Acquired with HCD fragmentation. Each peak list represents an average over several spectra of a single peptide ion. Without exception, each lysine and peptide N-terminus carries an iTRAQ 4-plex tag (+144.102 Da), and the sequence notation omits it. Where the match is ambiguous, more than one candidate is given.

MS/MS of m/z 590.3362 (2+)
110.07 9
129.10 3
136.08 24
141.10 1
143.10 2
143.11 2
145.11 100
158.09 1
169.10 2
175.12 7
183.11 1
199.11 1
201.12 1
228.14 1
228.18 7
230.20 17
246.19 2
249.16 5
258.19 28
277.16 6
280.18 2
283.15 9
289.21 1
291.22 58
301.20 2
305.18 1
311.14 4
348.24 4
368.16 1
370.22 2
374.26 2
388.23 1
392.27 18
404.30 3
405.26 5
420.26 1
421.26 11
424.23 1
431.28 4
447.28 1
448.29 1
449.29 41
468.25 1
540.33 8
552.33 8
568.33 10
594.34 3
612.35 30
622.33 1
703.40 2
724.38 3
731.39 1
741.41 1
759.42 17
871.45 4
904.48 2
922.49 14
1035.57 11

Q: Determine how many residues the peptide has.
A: Number of residues: 7.

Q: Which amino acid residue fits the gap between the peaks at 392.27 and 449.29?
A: Subtraction gives 57.02, which matches the residue mass of glycine (G) (57.02).

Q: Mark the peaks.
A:
136.08  Imm-Y
145.11  whole tag
230.20  a1
258.19  b1
283.15  int YF-CO
291.22  y1
311.14  int YF
368.16  int FYG
374.26  y2-H2O
392.27  y2
421.26  b2
431.28  y3-H2O
449.29  y3
540.33  a3
568.33  b3
594.34  y4-H2O
612.35  y4
703.40  a4
731.39  b4
741.41  y5-H2O
759.42  y5
871.45  b6-H2O
904.48  y6-H2O
922.49  y6

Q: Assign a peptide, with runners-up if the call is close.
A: LYFYGTK - 0.99